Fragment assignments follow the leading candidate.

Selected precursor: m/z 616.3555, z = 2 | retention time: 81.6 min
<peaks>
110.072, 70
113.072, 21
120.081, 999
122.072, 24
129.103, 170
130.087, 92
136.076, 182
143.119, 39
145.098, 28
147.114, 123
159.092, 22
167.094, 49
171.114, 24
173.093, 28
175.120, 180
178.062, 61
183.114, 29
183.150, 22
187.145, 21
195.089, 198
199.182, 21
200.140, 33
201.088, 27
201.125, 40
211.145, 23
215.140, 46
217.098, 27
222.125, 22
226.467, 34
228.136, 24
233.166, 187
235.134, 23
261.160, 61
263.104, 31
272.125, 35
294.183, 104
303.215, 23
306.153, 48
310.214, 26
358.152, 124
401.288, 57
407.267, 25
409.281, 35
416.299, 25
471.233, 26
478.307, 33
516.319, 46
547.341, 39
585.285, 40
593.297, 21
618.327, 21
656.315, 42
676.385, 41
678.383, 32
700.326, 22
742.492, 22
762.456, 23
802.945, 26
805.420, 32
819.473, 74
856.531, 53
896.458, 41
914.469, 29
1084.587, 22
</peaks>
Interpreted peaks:
  175.120 y1
  401.288 y3
  742.492 y6
  856.531 y7
  263.104 b2
  120.081 immonium F
Shortlist: {"FDINDILLLR": "99%"}
Molecular formula: C57H94N14O16
Share of listed intensity explained: 32%
Bond coverage: 5 of 9

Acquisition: enzyme=trypsin. Fragmentation by HCD.